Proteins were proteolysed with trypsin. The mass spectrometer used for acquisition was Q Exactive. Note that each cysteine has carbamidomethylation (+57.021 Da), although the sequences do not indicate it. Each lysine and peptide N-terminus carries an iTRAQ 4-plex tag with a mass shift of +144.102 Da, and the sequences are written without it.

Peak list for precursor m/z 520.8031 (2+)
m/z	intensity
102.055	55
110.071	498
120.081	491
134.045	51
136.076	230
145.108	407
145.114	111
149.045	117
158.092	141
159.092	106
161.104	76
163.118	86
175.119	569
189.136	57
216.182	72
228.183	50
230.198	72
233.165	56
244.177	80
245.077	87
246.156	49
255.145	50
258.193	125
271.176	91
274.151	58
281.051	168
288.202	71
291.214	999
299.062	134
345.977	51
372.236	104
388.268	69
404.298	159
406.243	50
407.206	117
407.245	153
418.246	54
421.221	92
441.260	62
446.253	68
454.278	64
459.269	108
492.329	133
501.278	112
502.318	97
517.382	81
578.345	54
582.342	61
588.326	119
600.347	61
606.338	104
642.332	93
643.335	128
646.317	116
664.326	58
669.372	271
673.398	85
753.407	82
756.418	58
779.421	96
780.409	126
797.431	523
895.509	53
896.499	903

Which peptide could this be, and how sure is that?
1) VQSFFLR | 0.99

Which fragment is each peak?
120.081 → imm. F
145.108 → tag ion
158.092 → y(1)-NH3
175.119 → y(1)
216.182 → a(1)
244.177 → b(1)
271.176 → y(2)-NH3
288.202 → y(2)
372.236 → b(2)
418.246 → y(3)-NH3
441.260 → b(3)-H2O
459.269 → b(3)
578.345 → a(4)
582.342 → y(4)
588.326 → b(4)-H2O
606.338 → b(4)
669.372 → y(5)
753.407 → b(5)
779.421 → y(6)-H2O
780.409 → y(6)-NH3
797.431 → y(6)

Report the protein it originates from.
Phosphatidylinositol 4-phosphate 3-kinase C2 domain-containing subunit alpha (Pik3c2a, Q61194), residues 1082 to 1088.

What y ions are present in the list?
y1, y2, y4, y5 and y6.

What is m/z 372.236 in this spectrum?
The ion observed at m/z 372.236 is b(2). It represents the first 2 residues (VQ), charge 1+.

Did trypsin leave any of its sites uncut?
Count: 0.